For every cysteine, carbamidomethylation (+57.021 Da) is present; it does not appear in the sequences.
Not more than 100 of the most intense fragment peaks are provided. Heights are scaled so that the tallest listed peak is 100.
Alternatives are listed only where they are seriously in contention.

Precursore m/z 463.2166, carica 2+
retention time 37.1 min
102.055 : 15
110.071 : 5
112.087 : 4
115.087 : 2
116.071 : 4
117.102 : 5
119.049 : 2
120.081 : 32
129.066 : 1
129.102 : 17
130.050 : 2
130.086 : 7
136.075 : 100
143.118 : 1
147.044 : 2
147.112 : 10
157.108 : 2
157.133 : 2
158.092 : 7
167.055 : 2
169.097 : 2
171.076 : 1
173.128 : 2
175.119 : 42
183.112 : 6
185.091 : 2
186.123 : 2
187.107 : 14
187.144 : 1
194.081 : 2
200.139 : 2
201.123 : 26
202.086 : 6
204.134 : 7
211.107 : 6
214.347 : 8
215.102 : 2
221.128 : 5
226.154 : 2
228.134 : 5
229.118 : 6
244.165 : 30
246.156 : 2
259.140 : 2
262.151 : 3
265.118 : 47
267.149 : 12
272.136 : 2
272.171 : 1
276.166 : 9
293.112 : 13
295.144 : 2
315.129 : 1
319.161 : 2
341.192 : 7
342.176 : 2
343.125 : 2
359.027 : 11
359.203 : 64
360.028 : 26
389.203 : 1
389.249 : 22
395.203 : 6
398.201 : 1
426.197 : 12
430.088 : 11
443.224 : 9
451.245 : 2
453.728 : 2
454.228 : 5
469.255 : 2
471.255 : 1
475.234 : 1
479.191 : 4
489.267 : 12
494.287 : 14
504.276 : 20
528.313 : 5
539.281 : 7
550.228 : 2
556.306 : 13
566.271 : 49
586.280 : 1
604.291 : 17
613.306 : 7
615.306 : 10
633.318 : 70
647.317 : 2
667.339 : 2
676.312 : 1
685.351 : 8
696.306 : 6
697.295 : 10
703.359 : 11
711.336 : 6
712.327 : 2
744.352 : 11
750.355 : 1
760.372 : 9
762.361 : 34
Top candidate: YEEDLTR (prob. 0.99)
Modifications: none; Formula: C39H60N10O16; Calculated monoisotopic mass: 924.4189 Da; Bond coverage: 6 of 6; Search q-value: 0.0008; Observed mass: 924.419 Da; Residues the ladder does not order: none
Ions assigned:
mz,ion
136.075,Imm-Y
633.318,y5+
265.118,a2+
175.119,y1+
762.361,y6+
389.249,y3+
504.276,y4+
102.055,Imm-E
293.112,b2+
744.352,y6-H2O+
615.306,y5-H2O+
276.166,y2+
158.092,y1-NH3+
112.087,Imm-R-NH3
259.140,y2-NH3+
157.108,y1-H2O+

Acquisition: Protein digestion was performed with trypsin. Acquired on Q Exactive HF.